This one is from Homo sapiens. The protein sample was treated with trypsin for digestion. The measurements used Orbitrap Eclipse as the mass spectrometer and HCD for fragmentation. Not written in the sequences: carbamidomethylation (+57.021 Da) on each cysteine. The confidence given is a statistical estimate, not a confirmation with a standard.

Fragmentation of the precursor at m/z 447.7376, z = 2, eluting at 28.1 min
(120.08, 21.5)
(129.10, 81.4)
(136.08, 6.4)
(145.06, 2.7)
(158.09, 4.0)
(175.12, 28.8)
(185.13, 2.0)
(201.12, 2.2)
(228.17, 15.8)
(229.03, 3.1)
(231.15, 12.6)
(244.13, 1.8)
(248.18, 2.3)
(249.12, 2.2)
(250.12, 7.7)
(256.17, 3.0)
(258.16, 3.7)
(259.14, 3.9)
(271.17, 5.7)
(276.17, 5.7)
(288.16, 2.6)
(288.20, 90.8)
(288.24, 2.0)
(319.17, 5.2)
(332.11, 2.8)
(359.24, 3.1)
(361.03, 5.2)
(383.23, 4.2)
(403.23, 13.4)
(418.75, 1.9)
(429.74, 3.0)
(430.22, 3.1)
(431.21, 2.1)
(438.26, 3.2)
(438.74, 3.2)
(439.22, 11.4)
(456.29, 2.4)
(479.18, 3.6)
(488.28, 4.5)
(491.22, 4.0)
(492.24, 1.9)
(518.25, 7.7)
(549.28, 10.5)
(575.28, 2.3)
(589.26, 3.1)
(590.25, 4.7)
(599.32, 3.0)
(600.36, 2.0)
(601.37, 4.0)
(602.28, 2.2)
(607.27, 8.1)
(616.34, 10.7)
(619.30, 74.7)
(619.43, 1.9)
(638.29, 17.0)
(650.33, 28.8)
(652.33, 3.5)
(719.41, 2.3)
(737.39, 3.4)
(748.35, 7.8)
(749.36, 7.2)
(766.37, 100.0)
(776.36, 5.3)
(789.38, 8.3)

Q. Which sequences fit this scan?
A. {"KFTDDLR": "99%"}

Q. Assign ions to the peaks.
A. 175.12 y1, 288.20 y2, 403.23 y3, 518.25 y4, 619.30 y5, 766.37 y6, 276.17 b2, 492.24 b4, 607.27 b5, 158.09 y1-NH3, 271.17 y2-NH3, 602.28 y5-NH3, 258.16 b2-H2O, 259.14 b2-NH3, 589.26 b5-H2O, 590.25 b5-NH3, 248.18 a2, 439.22 parent-NH3 2+, 249.12 FT internal, 332.11 TDD internal, 479.18 FTDD internal, 120.08 imm. F